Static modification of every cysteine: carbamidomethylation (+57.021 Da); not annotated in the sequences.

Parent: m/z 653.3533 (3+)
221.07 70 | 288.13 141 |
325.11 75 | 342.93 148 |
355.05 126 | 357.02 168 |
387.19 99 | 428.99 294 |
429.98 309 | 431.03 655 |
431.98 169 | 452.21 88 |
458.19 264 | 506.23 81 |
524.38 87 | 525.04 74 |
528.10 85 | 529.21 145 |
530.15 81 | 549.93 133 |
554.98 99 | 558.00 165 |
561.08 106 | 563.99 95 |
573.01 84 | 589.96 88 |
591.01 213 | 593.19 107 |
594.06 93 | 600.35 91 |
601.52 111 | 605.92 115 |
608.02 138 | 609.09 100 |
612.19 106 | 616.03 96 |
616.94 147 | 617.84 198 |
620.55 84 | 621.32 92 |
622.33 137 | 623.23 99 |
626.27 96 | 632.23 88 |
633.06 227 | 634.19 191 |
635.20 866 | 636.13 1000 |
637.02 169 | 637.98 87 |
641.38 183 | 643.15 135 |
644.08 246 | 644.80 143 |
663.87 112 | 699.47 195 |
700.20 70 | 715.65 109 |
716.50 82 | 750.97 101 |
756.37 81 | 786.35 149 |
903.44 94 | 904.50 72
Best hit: EACSLAPVGGIFNLAAVLR
Confidence in the match: high, 90%
Chemical formula: C87H144N24O25S
Error: -3.8 ppm
Intensity explained: 18%
Bonds covered: 8 of 18
Source protein: Fatty acid synthase (PIBRA_LOCUS5746, A0A9P0TIK1)
Precursor neutral mass: 1957.038 Da
Peak annotations:
221.07 70 ? | 288.13 141 y2 |
325.11 75 ? | 342.93 148 ? |
355.05 126 ? | 357.02 168 ? |
387.19 99 y3 | 428.99 294 ? |
429.98 309 b4-H2O | 431.03 655 ? |
431.98 169 ? | 452.21 88 ? |
458.19 264 y4 | 506.23 81 ? |
524.38 87 ? | 525.04 74 ? |
528.10 85 ? | 529.21 145 y5 |
530.15 81 ? | 549.93 133 ? |
554.98 99 ? | 558.00 165 ? |
561.08 106 b5 | 563.99 95 ? |
573.01 84 ? | 589.96 88 ? |
591.01 213 ? | 593.19 107 ? |
594.06 93 ? | 600.35 91 ? |
601.52 111 ? | 605.92 115 ? |
608.02 138 ? | 609.09 100 ? |
612.19 106 ? | 616.03 96 ? |
616.94 147 ? | 617.84 198 ? |
620.55 84 ? | 621.32 92 ? |
622.33 137 ? | 623.23 99 ? |
626.27 96 ? | 632.23 88 b6 |
633.06 227 ? | 634.19 191 ? |
635.20 866 ? | 636.13 1000 ? |
637.02 169 ? | 637.98 87 ? |
641.38 183 ? | 643.15 135 ? |
644.08 246 ? | 644.80 143 ? |
663.87 112 y13++ | 699.47 195 y14++ |
700.20 70 ? | 715.65 109 ? |
716.50 82 ? | 750.97 101 b15++ |
756.37 81 y7 | 786.35 149 b16++ |
903.44 94 y8 | 904.50 72 ?

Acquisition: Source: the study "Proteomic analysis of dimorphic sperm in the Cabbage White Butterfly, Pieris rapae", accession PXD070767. The sample is from Pieris rapae rapae. The study characterizes the sperm proteome of the Cabbage White butterfly, comparing fertilizing eupyrene sperm with anucleate apyrene sperm. Sperm morphs were separated by panning from wild-caught adult males, pooled three males per biological replicate (six per morph), and analyzed label-free with technical replicates. Experimental condition: health: wild-caught adult male. Protease used: trypsin. Instrument: Orbitrap Fusion Lumos (fragmentation by CID). Low-resolution MS/MS; allow 0.5 m/z on fragment masses.